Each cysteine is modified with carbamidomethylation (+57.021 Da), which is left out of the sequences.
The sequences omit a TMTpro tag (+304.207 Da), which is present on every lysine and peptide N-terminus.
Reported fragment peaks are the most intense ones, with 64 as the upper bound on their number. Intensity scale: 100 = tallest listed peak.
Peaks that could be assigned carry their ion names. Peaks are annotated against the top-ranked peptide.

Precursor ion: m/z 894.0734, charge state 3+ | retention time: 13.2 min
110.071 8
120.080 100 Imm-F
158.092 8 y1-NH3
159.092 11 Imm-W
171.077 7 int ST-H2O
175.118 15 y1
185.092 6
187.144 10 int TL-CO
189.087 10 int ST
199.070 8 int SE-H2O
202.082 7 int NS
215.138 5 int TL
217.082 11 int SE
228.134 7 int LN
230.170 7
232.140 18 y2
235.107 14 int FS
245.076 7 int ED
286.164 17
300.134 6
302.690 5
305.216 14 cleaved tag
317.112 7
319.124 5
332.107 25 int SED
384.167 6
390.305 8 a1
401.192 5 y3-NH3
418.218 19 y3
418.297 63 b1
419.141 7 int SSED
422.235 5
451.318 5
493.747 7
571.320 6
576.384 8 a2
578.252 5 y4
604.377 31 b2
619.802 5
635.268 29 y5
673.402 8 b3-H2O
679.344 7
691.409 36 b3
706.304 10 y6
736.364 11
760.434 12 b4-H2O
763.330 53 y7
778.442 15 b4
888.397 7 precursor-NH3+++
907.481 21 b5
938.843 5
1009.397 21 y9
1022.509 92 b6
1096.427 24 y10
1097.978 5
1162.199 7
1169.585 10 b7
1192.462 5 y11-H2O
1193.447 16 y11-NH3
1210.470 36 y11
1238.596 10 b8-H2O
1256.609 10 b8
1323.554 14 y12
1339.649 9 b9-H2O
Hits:
#1 LWSSEDFSTLNSDMGAGCWGR | 0.99
Molecular formula: C109[13C]7H171N29[15N]2O38S2
Precursor mass error: -1.3 ppm
Matched intensity: 87%
Cleavages seen: 19 of 20
Protein: Galactocerebrosidase (GALC, P54803)
Protein positions: 270-290
Organism: Homo sapiens

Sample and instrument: Taxonomy: Homo sapiens. Post-mortem spinal cord tissue from C9orf72 ALS patients treated with the antisense oligonucleotide BIIB078, untreated C9orf72 ALS cases and controls was profiled by global proteomics to assess target engagement and proteome changes. Samples were TMT-multiplexed in two batches, each fractionated offline by high-pH reversed-phase chromatography. Cleavage enzyme: trypsin. Fragmentation by HCD; spectra measured on Orbitrap Astral.